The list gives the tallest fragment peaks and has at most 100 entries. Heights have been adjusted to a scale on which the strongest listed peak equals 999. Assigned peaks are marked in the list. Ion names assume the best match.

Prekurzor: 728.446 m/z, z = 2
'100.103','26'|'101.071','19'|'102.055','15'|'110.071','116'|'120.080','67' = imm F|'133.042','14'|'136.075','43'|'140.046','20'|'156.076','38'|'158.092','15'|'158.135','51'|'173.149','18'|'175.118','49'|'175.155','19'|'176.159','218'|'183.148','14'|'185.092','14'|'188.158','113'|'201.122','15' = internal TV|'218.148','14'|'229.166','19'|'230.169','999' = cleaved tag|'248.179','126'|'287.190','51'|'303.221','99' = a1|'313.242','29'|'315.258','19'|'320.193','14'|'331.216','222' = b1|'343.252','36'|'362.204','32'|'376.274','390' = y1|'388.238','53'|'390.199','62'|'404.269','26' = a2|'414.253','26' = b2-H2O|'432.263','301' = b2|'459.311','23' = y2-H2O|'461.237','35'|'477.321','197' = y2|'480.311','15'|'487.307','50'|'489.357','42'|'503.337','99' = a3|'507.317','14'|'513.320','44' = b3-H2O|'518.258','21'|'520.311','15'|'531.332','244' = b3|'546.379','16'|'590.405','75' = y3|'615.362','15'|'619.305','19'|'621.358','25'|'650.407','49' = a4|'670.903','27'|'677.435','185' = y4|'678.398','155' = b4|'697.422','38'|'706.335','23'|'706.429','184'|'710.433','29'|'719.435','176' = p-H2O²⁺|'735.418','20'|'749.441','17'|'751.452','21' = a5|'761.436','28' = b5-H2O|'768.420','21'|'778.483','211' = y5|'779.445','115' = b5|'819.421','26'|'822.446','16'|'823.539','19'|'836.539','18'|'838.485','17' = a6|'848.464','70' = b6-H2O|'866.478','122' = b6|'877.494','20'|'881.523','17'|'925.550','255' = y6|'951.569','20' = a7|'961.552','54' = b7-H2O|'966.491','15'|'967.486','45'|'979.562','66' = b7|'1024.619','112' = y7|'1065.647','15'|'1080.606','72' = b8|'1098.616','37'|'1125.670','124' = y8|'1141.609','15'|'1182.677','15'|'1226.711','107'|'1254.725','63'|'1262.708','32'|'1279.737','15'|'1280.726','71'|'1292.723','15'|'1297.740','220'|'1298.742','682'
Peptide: [TMT6plex]-TTVFTSLTK[TMT6plex] (confidence 0.99)
Modified residues: a TMT 6/10/11-plex tag on the N-terminus and a TMT 6/10/11-plex tag on K9
Elemental formula: C61[13C]8H116N12[15N]2O19
Matched intensity: 58%
Backbone bonds with an ion: 8 of 8
Protein match: Uncharacterized protein (NEMVEDRAFT_v1g242999, A7S5I2)
Location: 5-13
Order not shown by the fragments: none

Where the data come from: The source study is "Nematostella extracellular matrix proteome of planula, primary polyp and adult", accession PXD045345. The material is from Nematostella vectensis. Digested with trypsin. Spectra from Q Exactive.